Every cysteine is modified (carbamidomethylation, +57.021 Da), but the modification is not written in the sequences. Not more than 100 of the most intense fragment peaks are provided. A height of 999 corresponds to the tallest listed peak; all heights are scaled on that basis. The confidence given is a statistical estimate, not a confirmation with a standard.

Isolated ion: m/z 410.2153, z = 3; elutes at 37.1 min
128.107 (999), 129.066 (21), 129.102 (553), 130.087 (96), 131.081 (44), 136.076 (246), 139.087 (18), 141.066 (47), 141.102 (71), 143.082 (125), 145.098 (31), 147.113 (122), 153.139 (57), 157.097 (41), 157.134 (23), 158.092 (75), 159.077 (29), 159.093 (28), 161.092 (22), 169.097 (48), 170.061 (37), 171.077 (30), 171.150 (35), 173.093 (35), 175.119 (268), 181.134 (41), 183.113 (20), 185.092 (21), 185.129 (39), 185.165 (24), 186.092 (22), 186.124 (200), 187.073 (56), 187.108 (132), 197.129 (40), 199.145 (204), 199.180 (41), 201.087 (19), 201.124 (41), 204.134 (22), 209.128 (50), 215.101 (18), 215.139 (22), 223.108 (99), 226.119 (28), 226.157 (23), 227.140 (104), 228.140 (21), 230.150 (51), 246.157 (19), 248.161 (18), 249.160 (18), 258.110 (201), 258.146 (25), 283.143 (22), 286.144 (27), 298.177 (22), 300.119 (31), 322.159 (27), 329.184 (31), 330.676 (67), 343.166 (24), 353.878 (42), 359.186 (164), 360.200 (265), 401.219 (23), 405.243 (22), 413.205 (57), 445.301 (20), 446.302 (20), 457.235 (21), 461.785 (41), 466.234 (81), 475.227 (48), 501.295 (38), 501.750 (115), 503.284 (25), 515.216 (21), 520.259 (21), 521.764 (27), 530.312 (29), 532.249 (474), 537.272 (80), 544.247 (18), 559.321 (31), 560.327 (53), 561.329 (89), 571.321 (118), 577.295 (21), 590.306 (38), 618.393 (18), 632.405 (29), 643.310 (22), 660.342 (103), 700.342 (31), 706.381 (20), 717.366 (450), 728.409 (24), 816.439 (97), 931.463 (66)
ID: (ac)-LAADVGKGDGQR - 85%
Precursor error: +2.7 ppm
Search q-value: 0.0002
Source protein: ADP/ATP translocase (ANT, Q86PG2)
Neutral mass: 1227.624 Da
Residues the ladder does not order: G10-Q11
Assigned peaks: 128.107 -> a1, 129.102 -> int VG-CO, 143.082 -> int AA, 157.097 -> int VG, 158.092 -> y1-NH3, 159.077 -> int AD-CO, 175.119 -> y1, 186.124 -> int GK, 187.073 -> int AD, 199.145 -> a2, 209.128 -> b2-H2O, 227.140 -> b2, 258.110 -> int AAD, 298.177 -> b3, 322.159 -> y6-NH3²⁺, 330.676 -> y6²⁺, 359.186 -> y7²⁺, 360.200 -> y3, 413.205 -> b4, 466.234 -> y9²⁺, 475.227 -> y4, 501.750 -> y10²⁺, 532.249 -> y5, 537.272 -> y11²⁺, 660.342 -> y6, 700.342 -> y7-NH3, 717.366 -> y7, 816.439 -> y8, 931.463 -> y9

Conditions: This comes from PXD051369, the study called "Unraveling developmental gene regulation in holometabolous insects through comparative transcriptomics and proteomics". Species sampled: Bombyx mori. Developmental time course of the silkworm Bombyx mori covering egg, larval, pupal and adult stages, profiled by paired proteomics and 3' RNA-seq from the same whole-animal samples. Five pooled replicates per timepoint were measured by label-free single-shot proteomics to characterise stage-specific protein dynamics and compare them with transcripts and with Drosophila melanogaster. The sample: material: whole animal; time: pupa, day 3 post-pupation; stage: pupa. The peptides result from digestion with trypsin. Mass spectrometer: Orbitrap Exploris 480. Fragmentation method: HCD.